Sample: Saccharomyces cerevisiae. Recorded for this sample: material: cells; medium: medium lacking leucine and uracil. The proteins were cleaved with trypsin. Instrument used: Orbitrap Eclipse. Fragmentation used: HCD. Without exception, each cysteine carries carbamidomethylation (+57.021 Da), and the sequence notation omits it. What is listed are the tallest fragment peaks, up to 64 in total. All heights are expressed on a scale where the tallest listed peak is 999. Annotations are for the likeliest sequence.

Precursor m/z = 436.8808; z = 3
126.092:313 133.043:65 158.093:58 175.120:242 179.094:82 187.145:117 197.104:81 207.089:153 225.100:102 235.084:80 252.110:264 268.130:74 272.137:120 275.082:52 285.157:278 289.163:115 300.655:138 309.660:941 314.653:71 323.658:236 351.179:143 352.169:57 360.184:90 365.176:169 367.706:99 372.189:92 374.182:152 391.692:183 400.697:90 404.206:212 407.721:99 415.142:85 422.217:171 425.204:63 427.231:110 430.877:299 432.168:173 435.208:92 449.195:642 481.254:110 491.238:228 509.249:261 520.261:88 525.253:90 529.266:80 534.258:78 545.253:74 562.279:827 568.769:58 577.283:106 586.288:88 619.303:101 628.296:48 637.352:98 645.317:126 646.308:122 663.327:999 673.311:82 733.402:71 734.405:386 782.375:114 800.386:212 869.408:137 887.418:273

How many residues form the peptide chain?
A total of 10 residues.

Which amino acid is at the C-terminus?
R, that is, arginine.

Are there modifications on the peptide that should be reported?
Affirmative: acetylation on K3.

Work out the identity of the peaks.
175.12 -> y1 | 289.16 -> y2 | 449.20 -> y3 | 225.10 -> y3²⁺ | 562.28 -> y4 | 663.33 -> y5 | 800.39 -> y6 | 400.70 -> y6²⁺ | 887.42 -> y7 | 529.27 -> y8²⁺ | 586.29 -> y9²⁺ | 252.11 -> b2 | 422.22 -> b3 | 509.25 -> b4 | 646.31 -> b5 | 323.66 -> b5²⁺ | 374.18 -> b6²⁺ | 158.09 -> y1-NH3 | 272.14 -> y2-NH3 | 432.17 -> y3-NH3 | 545.25 -> y4-NH3 | 645.32 -> y5-H2O | 782.38 -> y6-H2O | 391.69 -> y6-H2O²⁺ | 869.41 -> y7-H2O | 435.21 -> y7-H2O²⁺ | 520.26 -> y8-H2O²⁺ | 577.28 -> y9-H2O²⁺ | 235.08 -> b2-NH3 | 404.21 -> b3-H2O | 491.24 -> b4-H2O | 628.30 -> b5-H2O | 314.65 -> b5-H2O²⁺ | 365.18 -> b6-H2O²⁺ | 481.25 -> a4 | 430.88 -> precursor-H2O³⁺ | 275.08 -> int. CN | 285.16 -> int. NK[+42.0106] | 372.19 -> int. NK[+42.0106]S | 126.09 -> Imm-K(ac)-NH3 | 133.04 -> Imm-C(cam)

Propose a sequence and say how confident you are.
* HNK[+42.0106]SHTLCNR, probability 99%

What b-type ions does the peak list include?
b2, b3, b4, b5 and b6.

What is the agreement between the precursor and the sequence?
The calculated m/z equals 436.8790; accordingly, the error equals +4.0 ppm.

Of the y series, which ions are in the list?
y1, y2, y3, y4, y5, y6, y7, y8 and y9.

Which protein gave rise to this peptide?
Large ribosomal subunit protein eL37A (RPL37A, P49166), residues 12 to 21; number of other genes with the same peptide: 1.